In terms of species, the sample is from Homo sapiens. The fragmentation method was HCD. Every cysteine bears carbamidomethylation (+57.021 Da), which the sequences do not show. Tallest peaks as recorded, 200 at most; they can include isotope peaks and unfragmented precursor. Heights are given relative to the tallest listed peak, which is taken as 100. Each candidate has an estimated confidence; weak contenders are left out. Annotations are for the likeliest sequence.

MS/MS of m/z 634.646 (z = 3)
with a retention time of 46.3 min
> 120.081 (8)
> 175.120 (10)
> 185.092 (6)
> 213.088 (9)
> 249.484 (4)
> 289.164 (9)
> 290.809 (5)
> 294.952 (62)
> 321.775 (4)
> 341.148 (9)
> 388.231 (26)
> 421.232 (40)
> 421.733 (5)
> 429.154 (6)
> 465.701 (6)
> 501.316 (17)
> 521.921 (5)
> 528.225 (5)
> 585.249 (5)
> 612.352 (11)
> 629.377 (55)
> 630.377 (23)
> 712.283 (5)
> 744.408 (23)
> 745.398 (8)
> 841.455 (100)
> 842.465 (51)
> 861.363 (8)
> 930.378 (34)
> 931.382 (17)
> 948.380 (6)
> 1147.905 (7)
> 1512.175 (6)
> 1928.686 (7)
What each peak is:
y1: 175.120
y2: 289.164
y3: 388.231
y4: 501.316
y5: 629.377
y6: 744.408
y7: 841.455
y7²⁺: 421.232
b4: 429.154
b5: 528.225
b6: 585.249
b8: 861.363
y5-NH3: 612.352
b9-H2O: 930.378
b9-H2O²⁺: 465.701
int(PD-CO): 185.092
int(PD): 213.088
int(PDQ): 341.148
imm. F: 120.081
y7²⁺ isotope: 421.733
y5 isotope: 630.377
y7 isotope: 842.465
b9-H2O isotope: 931.382
Top candidate: M(+15.99)SGHVGFESLPDQLVNR [99%]
Modifications: oxidation on M1 | Formula: C81H128N24O27S | Bond coverage: 11 of 16 | Protein match: Septin-10 (SEPTIN10, Q9P0V9) | Measured neutral mass: 1900.916 Da | Order not fixed by the main ion series: M1-H4, F7-E8, S9-L10